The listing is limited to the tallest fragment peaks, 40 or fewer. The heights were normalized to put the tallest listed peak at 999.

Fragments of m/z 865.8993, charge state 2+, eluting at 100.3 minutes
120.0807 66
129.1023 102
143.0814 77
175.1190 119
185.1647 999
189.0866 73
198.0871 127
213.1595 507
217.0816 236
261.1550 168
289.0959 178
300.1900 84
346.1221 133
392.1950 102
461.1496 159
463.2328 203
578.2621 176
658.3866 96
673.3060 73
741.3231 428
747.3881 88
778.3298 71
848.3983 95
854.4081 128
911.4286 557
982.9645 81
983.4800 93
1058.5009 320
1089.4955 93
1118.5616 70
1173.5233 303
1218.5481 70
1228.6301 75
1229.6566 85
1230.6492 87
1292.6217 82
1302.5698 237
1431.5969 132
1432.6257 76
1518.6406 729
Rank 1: LVSEEDFGIYDAMNK (confidence 99%)
Modifications: none; Calculated monoisotopic mass: 1729.7869 Da; Precursor mass error: -1.6 ppm; Share of listed intensity explained: 78%; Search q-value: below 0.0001; Protein: Beta-glycosyltransferase (RL0811, Q7WYS0); Residues whose order the peaks leave open: L1-V2, N14-K15
Ions assigned: y2+ +NK 261.1550 | y3+ +M 392.1950 | y4+ +A 463.2328 | y5+ +D 578.2621 | y6+ +Y 741.3231 | y7+ +I 854.4081 | y8+ +G 911.4286 | y9+ +F 1058.5009 | y10+ +D 1173.5233 | y11+ +E 1302.5698 | y12+ +E 1431.5969 | y13+ +S 1518.6406 | b2+ +LV 213.1595 | b3+ +S 300.1900 | b6+ +EED 673.3060 | y1-H2O+ 129.1023 | a2+ 185.1647 | int SE-CO 189.0866 | int SE 217.0816 | int SEE 346.1221 | int SEED 461.1496 | imm(F) 120.0807

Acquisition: Proteolysis: trypsin. Run on Orbitrap Exploris 480, fragmented with HCD.